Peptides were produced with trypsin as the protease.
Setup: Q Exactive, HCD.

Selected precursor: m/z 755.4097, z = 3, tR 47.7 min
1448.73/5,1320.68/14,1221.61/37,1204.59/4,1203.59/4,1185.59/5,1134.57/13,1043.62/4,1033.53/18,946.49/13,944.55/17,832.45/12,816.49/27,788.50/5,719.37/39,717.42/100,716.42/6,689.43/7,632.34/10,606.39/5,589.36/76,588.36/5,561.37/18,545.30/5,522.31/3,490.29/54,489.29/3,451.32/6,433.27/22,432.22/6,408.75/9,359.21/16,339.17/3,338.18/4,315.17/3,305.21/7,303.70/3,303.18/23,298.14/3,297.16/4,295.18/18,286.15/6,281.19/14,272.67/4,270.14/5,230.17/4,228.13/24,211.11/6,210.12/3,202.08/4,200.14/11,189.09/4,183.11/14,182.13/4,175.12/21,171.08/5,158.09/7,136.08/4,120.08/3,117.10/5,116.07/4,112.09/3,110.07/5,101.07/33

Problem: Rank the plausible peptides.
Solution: (tmtpro)-QGVQVQVSTSNISSLEGAR
P(correct): 99%

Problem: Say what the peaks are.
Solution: [(101.07, "Q immonium"), (112.09, "R-NH3 immonium"), (158.09, "y1-NH3"), (171.08, "internal-ST-H2O"), (175.12, "y1"), (189.09, "internal-ST"), (200.14, "internal-VQ-CO"), (202.08, "internal-SN"), (228.13, "internal-VQ"), (286.15, "y3-NH3"), (297.16, "internal-QVS-H2O"), (303.18, "y3"), (305.21, "intact tag"), (315.17, "internal-QVS"), (432.22, "y4"), (433.27, "b1"), (490.29, "b2"), (545.30, "y5"), (561.37, "a3"), (589.36, "b3"), (632.34, "y6"), (689.43, "a4"), (717.42, "b4"), (719.37, "y7"), (788.50, "a5"), (816.49, "b5"), (832.45, "y8"), (944.55, "b6"), (946.49, "y9"), (1033.53, "y10"), (1043.62, "b7"), (1134.57, "y11"), (1203.59, "y12-H2O"), (1204.59, "y12-NH3"), (1221.61, "y12"), (1320.68, "y13"), (1448.73, "y14")]

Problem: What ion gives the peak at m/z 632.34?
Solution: The m/z 632.34 peak is y6, meaning the last 6 residues (SLEGAR), charge 1+.